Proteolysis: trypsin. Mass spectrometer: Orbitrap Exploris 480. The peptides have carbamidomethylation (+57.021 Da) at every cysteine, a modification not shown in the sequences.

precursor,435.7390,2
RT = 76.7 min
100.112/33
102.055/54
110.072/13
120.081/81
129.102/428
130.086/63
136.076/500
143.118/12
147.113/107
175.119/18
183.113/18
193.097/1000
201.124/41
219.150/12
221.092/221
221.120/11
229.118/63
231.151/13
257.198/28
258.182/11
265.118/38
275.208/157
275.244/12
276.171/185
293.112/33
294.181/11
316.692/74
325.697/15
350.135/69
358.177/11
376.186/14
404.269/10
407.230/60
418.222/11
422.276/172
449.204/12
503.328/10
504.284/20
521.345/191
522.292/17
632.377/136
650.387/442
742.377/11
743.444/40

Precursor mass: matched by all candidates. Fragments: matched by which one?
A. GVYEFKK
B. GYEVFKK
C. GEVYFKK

GYEVFKK, listed as B. Matched fragment ions of the b and y series: 5 for A, 10 for B and 5 for C.

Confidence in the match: confident
Explained peaks:
- 193.097: a2
- 136.076: immonium Y
- 650.387: y5
- 129.102: y1-H2O
- 221.092: b2
- 521.345: y4
- 276.171: int. FK
- 422.276: y3
- 275.208: y2
- 632.377: y5-H2O
- 147.113: y1
- 120.081: immonium F
- 316.692: y5-H2O++
- 350.135: b3
- 229.118: int. EV
- 130.086: y1-NH3
- 407.230: y6++
- 102.055: immonium E
- 201.124: int. EV-CO
- 265.118: int. YE-CO
- 293.112: int. YE
- 257.198: y2-H2O
- 504.284: int. EVFK
- 325.697: y5++
- 376.186: int. EVF
- 449.204: b4
- 258.182: y2-NH3
- 358.177: int. EVF-H2O
- 404.269: y3-H2O